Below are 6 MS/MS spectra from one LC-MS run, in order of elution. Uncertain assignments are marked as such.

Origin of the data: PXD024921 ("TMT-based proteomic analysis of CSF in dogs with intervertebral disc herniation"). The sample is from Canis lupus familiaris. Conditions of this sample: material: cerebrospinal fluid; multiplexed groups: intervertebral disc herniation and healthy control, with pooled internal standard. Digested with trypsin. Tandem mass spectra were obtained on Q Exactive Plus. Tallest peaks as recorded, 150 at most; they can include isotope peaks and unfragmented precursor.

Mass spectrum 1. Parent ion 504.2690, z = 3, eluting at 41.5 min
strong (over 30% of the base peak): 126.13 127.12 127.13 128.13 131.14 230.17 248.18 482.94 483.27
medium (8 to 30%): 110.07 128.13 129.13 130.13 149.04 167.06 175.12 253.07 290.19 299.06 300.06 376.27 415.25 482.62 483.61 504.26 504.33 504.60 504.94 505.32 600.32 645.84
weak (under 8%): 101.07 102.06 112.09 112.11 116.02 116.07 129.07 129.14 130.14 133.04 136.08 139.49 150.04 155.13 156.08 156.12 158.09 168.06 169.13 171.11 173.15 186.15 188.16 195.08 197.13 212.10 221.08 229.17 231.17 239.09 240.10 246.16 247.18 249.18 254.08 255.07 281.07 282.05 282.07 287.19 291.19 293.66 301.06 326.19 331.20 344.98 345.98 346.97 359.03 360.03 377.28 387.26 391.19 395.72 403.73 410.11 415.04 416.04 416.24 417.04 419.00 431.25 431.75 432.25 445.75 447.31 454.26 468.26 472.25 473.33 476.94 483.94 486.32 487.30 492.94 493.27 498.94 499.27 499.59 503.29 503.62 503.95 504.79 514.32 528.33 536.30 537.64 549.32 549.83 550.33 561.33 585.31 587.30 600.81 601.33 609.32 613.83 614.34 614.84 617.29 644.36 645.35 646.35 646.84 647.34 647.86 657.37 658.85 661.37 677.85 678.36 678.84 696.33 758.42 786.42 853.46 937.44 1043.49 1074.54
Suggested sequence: (tmt)-GQLEEM(ox)SSRAR via the M+2 peak, toss-up
Peak labels: 175.12: y1 | 287.19: b1 | 415.25: b2 | 528.33: b3 | 657.37: b4 | 786.42: b5 | 158.09: y1-NH3 | 387.26: a2 | 758.42: a5 | 101.07: imm Q | 102.06: imm E | 112.09: imm R-NH3 | 230.17: whole tag | 126.13: reporter | 127.12: reporter | 127.13: reporter | 128.13: reporter | 128.13: reporter | 129.13: reporter | 129.14: reporter | 130.13: reporter | 130.14: reporter | 131.14: reporter | 231.17: whole tag+i

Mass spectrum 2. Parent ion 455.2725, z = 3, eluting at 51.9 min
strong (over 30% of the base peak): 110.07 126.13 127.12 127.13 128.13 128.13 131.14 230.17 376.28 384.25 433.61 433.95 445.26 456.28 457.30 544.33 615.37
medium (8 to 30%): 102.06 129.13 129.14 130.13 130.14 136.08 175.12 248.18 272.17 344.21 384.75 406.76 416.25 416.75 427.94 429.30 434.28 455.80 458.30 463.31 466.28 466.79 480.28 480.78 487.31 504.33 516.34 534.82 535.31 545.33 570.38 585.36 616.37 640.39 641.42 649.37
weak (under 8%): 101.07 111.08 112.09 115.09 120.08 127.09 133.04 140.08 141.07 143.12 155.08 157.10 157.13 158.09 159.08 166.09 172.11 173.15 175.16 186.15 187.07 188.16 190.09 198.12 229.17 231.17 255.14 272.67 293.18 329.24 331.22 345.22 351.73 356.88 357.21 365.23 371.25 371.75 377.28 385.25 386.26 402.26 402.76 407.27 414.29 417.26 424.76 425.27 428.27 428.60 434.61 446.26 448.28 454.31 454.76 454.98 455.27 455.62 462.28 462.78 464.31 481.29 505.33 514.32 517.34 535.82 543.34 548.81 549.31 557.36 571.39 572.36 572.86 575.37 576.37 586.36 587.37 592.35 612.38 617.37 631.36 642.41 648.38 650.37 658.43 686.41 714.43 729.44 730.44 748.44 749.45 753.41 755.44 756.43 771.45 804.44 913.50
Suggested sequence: (tmt)-TNVAVGESK(tmt) via the M+1 peak, near certain
Mods: a TMT 6/10/11-plex tag on the N-terminus and a TMT 6/10/11-plex tag on K9
Molecular formula: C53[13C]8H105N13[15N]2O19
Matched intensity: 47%
Bonds covered: 8 of 8
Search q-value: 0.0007
Peak labels: 376.28: y1 | 463.31: y2 | 592.35: y3 | 649.37: y4 | 748.44: y5 | 331.22: b1 | 445.26: b2 | 544.33: b3 | 615.37: b4 | 714.43: b5 | 771.45: b6 | 631.36: y4-H2O | 516.34: a3 | 587.37: a4 | 102.06: imm E | 230.17: whole tag | 126.13: reporter | 127.12: reporter | 127.13: reporter | 128.13: reporter | 128.13: reporter | 129.13: reporter | 129.14: reporter | 130.13: reporter | 130.14: reporter | 131.14: reporter | 231.17: whole tag+i | 377.28: y1+i | 446.26: b2+i | 464.31: y2+i | 517.34: a3+i | 545.33: b3+i | 616.37: b4+i | 650.37: y4+i | 749.45: y5+i

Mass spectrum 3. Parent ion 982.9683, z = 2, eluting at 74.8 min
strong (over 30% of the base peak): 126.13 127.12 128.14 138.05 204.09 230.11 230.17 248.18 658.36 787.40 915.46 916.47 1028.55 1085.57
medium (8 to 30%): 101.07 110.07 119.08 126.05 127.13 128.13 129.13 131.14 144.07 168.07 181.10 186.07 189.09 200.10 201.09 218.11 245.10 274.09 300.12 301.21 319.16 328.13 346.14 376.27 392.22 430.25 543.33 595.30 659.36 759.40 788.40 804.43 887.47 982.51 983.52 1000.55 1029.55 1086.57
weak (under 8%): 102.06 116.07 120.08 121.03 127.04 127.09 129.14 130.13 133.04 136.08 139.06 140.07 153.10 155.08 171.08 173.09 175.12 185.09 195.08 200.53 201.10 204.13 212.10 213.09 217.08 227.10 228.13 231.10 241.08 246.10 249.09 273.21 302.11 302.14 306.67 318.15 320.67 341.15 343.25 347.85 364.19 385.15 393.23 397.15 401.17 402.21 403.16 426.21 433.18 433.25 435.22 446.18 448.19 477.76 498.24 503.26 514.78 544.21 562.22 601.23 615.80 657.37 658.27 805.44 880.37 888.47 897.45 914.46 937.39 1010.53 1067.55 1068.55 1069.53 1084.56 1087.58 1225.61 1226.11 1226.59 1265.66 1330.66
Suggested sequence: (tmt)-AELDEQLGPM(ox)TSETQA, very likely
Mods: a TMT 6/10/11-plex tag on the N-terminus and oxidation on M10
Molecular formula: C78[13C]4H134N19[15N]O33S
Matched intensity: 57%
Bonds covered: 10 of 15
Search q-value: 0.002
Peak labels: 218.11: y2 | 319.16: y3 | 880.37: y8 | 937.39: y9 | 301.21: b1 | 430.25: b2 | 543.33: b3 | 658.36: b4 | 787.40: b5 | 915.46: b6 | 1028.55: b7 | 1085.57: b8 | 200.10: y2-H2O | 201.09: y2-NH3 | 302.14: y3-NH3 | 897.45: b6-H2O | 1010.53: b7-H2O | 1067.55: b8-H2O | 1068.55: b8-NH3 | 1265.66: b10-CH4SO | 273.21: a1 | 887.47: a6 | 1000.55: a7 | 328.13: int. PM(ox)T-H2O | 346.14: int. PM(ox)T | 403.16: int. GPM(ox)T | 562.22: int. PM(ox)TSE | 101.07: imm Q | 102.06: imm E | 230.17: whole tag | 126.13: reporter | 127.12: reporter | 127.13: reporter | 128.13: reporter | 128.14: reporter | 129.13: reporter | 129.14: reporter | 130.13: reporter | 131.14: reporter | 201.10: y2-H2O+i | 659.36: b4+i | 788.40: b5+i | 888.47: a6+i | 916.47: b6+i | 1029.55: b7+i | 1086.57: b8+i | 1087.58: b8+2i

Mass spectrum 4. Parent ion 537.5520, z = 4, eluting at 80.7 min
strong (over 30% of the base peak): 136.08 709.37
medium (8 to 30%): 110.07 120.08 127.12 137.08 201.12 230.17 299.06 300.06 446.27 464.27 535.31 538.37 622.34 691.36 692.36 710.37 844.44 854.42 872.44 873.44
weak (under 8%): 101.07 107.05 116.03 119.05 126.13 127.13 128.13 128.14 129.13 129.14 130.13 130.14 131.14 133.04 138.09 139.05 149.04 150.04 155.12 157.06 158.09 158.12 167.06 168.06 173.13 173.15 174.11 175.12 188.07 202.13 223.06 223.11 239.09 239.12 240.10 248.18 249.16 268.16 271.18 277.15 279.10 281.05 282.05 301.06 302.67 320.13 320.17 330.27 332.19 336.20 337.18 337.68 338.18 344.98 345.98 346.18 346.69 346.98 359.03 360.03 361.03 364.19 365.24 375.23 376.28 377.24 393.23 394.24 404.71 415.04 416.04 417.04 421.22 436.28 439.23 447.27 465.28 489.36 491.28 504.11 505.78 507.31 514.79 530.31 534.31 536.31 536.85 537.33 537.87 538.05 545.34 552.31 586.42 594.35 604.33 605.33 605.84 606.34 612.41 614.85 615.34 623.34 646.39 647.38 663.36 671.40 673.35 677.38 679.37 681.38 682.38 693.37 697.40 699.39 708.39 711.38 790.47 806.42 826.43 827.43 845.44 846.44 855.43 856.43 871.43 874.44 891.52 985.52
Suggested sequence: SLHTLFGDK(tmt)LC(cam)TVASLR, near certain
Mods: a TMT 6/10/11-plex tag on K9 and carbamidomethylation on C11
Molecular formula: C92[13C]4H160N25[15N]O27S
Matched intensity: 21%
Bonds covered: 12 of 16
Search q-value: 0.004
Peak labels: 175.12: y1 | 375.23: y3 | 446.27: y4 | 545.34: y5 | 646.39: y6 | 806.42: y7 | 201.12: b2 | 439.23: b4 | 552.31: b5 | 699.39: b6 | 871.43: b8 | 614.85: b9^2 | 158.09: y1-NH3 | 271.18: y2-NH3 | 320.17: b3-H2O | 421.22: b4-H2O | 534.31: b5-H2O | 681.38: b6-H2O | 605.84: b9-H2O^2 | 173.13: a2 | 110.07: imm H | 120.08: imm F | 133.04: imm C(cam) | 230.17: whole tag | 126.13: reporter | 127.12: reporter | 127.13: reporter | 128.13: reporter | 128.14: reporter | 129.13: reporter | 129.14: reporter | 130.13: reporter | 130.14: reporter | 131.14: reporter | 202.13: b2+i | 682.38: b6-H2O+i

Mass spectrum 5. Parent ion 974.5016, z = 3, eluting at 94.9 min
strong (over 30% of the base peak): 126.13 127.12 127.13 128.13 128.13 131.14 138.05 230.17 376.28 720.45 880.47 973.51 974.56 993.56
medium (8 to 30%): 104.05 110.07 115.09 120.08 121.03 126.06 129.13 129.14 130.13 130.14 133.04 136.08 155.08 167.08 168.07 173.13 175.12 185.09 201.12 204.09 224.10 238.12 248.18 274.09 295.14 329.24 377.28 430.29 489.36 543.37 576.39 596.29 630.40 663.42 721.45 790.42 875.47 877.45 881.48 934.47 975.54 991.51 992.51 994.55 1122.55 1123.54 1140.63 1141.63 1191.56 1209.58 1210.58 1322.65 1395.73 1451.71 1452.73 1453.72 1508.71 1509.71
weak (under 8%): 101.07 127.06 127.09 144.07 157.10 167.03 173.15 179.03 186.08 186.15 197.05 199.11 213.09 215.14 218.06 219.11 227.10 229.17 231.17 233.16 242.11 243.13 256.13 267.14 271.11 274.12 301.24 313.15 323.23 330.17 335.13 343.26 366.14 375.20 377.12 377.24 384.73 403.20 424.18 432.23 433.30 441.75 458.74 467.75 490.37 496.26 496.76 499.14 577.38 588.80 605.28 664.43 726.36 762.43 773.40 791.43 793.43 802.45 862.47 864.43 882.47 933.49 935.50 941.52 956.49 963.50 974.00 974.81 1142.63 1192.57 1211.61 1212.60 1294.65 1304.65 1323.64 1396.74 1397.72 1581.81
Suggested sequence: (tmt)-VTISC(cam)SGGMSLEGP(ox)SAFLC(cam)GSSLK(tmt) via the M+2 peak, very likely
Mods: a TMT 6/10/11-plex tag on the N-terminus, carbamidomethylation on C5, oxidation on P14, carbamidomethylation on C19 and a TMT 6/10/11-plex tag on K24
Molecular formula: C118[13C]8H209N29[15N]2O41S3
Matched intensity: 58%
Bonds covered: 20 of 23
Peak labels: 376.28: y1 | 489.36: y2 | 576.39: y3 | 663.42: y4 | 720.45: y5 | 880.47: y6 | 993.56: y7 | 1140.63: y8 | 329.24: b1 | 430.29: b2 | 543.37: b3 | 630.40: b4 | 790.42: b5 | 934.47: b7 | 991.51: b8 | 1122.55: b9 | 1209.58: b10 | 1322.65: b11 | 1451.71: b12 | 1508.71: b13 | 862.47: y6-H2O | 432.23: y6-NH3^2 | 1191.56: b10-H2O | 1304.65: b11-H2O | 301.24: a1 | 762.43: a5 | 173.13: int. IS-CO | 201.12: int. IS | 215.14: int. TI | 218.06: int. C(cam)G | 219.11: int. AF | 243.13: int. LE | 274.12: int. LC(cam) | 330.17: int. SLE | 104.05: imm M | 120.08: imm F | 133.04: imm C(cam) | 230.17: whole tag | 126.13: reporter | 127.12: reporter | 127.13: reporter | 128.13: reporter | 128.13: reporter | 129.13: reporter | 129.14: reporter | 130.13: reporter | 130.14: reporter | 131.14: reporter | 231.17: whole tag+i | 377.28: y1+i | 490.37: y2+i | 664.43: y4+i | 721.45: y5+i | 791.43: b5+i | 881.48: y6+i | 992.51: b8+i | 1141.63: y8+i | 1192.57: b10-H2O+i | 1210.58: b10+i | 1509.71: b13+i

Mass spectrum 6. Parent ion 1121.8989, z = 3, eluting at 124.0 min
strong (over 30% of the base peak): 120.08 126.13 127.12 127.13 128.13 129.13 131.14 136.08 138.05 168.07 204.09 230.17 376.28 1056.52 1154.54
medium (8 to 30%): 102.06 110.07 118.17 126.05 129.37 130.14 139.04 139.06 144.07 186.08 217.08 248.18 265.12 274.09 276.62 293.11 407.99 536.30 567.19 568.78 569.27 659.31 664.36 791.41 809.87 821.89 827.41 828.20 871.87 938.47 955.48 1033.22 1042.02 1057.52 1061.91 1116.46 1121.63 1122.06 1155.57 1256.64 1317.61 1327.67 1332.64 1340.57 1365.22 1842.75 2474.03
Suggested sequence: (tmt)-IEN(deam)GFFSEYELTYVLATVTQYQC(cam)K(tmt) via the M+1 peak, very likely
Mods: a TMT 6/10/11-plex tag on the N-terminus, deamidation on N3, carbamidomethylation on C23 and a TMT 6/10/11-plex tag on K24
Molecular formula: C149[13C]8H234N30[15N]2O47S
Matched intensity: 54%
Bonds covered: 13 of 23
Peak labels: 376.28: y1 | 536.30: y2 | 664.36: y3 | 827.41: y4 | 955.48: y5 | 1056.52: y6 | 1155.57: y7 | 1256.64: y8 | 1327.67: y9 | 791.41: b5 | 938.47: b6 | 1154.54: b8 | 1317.61: b9 | 102.06: imm E | 120.08: imm F | 136.08: imm Y | 230.17: whole tag | 126.13: reporter | 127.12: reporter | 127.13: reporter | 128.13: reporter | 129.13: reporter | 130.14: reporter | 131.14: reporter | 1057.52: y6+i